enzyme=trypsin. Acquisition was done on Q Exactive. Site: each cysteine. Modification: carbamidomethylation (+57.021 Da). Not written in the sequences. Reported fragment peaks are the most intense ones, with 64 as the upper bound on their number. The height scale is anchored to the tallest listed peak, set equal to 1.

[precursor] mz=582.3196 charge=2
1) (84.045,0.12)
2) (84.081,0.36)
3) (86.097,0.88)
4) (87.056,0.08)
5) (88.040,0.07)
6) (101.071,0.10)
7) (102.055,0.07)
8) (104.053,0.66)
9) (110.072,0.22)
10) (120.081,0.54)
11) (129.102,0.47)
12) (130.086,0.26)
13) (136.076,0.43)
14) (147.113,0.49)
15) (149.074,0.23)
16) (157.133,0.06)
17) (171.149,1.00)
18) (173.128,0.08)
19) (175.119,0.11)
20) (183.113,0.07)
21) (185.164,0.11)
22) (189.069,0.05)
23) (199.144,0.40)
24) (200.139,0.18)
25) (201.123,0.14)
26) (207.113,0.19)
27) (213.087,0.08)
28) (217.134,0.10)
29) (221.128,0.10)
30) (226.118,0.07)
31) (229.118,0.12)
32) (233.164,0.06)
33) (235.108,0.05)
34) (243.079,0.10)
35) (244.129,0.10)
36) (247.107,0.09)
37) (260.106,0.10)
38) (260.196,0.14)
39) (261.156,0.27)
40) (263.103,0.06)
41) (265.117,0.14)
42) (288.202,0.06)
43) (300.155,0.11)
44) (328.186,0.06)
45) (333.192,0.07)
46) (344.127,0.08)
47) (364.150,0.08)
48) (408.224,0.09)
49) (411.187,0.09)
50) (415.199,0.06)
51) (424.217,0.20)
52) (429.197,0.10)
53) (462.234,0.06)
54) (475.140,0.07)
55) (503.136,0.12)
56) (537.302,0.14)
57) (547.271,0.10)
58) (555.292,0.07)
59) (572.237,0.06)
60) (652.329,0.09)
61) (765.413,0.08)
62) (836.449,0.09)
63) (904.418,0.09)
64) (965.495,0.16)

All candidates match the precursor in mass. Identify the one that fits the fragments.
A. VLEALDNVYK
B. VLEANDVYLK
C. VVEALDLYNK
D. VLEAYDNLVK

VVEALDLYNK, candidate C. The matched b and y ions number 1 for A, 2 for B, 10 for C and 1 for D.

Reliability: 0.99
Identified fragments:
imm E-H2O: 84.045
imm K-NH3: 84.081
imm L/I: 86.097
imm N: 87.056
imm D: 88.040
imm E: 102.055
y1-H2O: 129.102
y1-NH3: 130.086
imm Y: 136.076
y1: 147.113
a2: 171.149
b2: 199.144
VE-CO internal: 201.123
VE internal: 229.118
y2-NH3: 244.129
y2: 261.156
VEA internal: 300.155
b3: 328.186
y3: 424.217
EALD internal: 429.197
y4: 537.302
y5: 652.329
y6: 765.413
y7: 836.449
y8: 965.495